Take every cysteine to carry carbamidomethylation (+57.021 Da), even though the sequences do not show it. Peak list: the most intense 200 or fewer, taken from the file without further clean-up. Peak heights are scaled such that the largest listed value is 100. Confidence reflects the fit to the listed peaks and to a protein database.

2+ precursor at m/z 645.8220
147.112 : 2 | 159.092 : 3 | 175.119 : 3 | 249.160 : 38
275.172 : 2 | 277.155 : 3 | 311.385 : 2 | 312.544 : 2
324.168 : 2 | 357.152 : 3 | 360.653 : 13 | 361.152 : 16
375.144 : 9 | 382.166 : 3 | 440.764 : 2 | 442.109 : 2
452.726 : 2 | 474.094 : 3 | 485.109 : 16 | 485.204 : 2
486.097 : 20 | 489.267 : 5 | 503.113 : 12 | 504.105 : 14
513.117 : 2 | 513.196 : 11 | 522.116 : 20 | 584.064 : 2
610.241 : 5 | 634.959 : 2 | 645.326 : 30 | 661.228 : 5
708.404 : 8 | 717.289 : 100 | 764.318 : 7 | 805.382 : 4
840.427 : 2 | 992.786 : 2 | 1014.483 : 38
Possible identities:
- LYGFYEELTR: good
Formula: C61H87N13O18
Monoisotopic mass: 1289.6292 Da
Error: +0.2 ppm
Intensity explained: 20%
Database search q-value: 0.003
Protein: Serine/threonine-protein phosphatase (CELE_R08C7.8, Q21840)
Residues: 130-139
Organism: Caenorhabditis elegans
Neutral mass: 1289.629 Da
Order not shown by the fragments: L1-Y2, G3-Y5, E6-T9
Annotated peaks:
* 175.119 = y1
* 249.160 = a2
* 277.155 = b2
* 324.168 = y5^2
* 1014.483 = y8

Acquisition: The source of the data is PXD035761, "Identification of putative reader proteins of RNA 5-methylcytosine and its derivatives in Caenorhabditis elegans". Sample source (organism): Caenorhabditis elegans. Sample details: material: whole worm lysate, RNA bait pulldown; time: gravid adult; medium: NGM plates with E. coli HB101. The protein sample was treated with trypsin for digestion. MS used: Q Exactive. Fragment m/z values are singly charged equivalents where a charge could be assigned, and as recorded otherwise.